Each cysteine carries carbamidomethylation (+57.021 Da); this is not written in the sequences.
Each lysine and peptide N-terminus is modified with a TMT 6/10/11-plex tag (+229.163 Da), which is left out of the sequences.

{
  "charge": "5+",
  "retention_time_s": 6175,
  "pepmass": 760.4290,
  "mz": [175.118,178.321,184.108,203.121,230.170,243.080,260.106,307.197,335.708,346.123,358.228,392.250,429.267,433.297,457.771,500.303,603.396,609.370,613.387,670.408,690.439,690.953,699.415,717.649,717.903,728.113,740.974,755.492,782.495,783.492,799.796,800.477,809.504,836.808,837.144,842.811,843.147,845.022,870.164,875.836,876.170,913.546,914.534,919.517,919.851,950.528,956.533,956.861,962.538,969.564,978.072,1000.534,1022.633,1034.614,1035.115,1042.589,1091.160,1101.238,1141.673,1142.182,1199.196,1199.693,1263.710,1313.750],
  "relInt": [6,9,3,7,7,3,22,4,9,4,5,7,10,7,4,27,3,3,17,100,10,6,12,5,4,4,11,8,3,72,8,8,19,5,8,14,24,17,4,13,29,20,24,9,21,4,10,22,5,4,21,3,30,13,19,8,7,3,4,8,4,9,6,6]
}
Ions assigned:
  175.118 y1 +R
  699.415 y6
  1022.633 y9 +PLL
  740.974 y11 2+ +TK
  809.504 y12 2+ +H
  845.022 y13 2+ +A
  913.546 y14 2+ +H
  609.370 y14 3+
  978.072 y15 2+ +E
  1034.614 y16 2+ +I
  1091.160 y17 2+ +L
  1141.673 y18 2+ +T
  1199.196 y19 2+ +D
  799.796 y19 3+
  1263.710 y20 2+ +E
  842.811 y20 3+
  875.836 y21 3+ +V
  919.517 y22 3+ +M
  358.228 b1 +Q
  429.267 b2 +A
  500.303 b3 +A
  613.387 b4 +L
  670.408 b5 +G
  783.492 b6 +I
  914.534 b7 +M
  1042.589 b8 +Q
  969.564 y15-NH3 2+
  755.492 a6
  260.106 internal MQ
  346.123 internal EDT
  230.170 cleaved tag
  843.147 y20 3+ iso1
  876.170 y21 3+ iso1
  919.851 y22 3+ iso1
  1035.115 y16 2+ iso1
  1142.182 y18 2+ iso1
  1199.693 y19 2+ iso1
Rank 1: QAALGIMQMVEDTLIEHAHTKPLLPSQLVR (confident)
Modified residues: only the fixed ones
Chemical formula: C163[13C]8H287N43[15N]2O47S2
Error: -0.4 ppm
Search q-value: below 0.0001
From protein: Insulin-degrading enzyme (IDE, P14735)
Taxon: Homo sapiens
Neutral mass: 3797.109 Da
Residues whose order the peaks leave open: T20-K21, P22-L24, P25-V29

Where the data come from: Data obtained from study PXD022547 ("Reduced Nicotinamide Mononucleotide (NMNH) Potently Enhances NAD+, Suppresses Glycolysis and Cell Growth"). The sample was obtained from Homo sapiens. The study tests whether reduced nicotinamide mononucleotide (NMNH) raises NAD+ and NADH more strongly than NMN and how it affects glycolysis, the TCA cycle and cell growth. Proteomics of human cultured cells treated with NMNH or control used TMT sixplex labelling, so each run holds a mix of conditions, apparently split into HPLC fractions. Sample conditions: material: cultured cells. Enzyme used for proteolysis: trypsin. Instrument and fragmentation method: Orbitrap Fusion Lumos, HCD.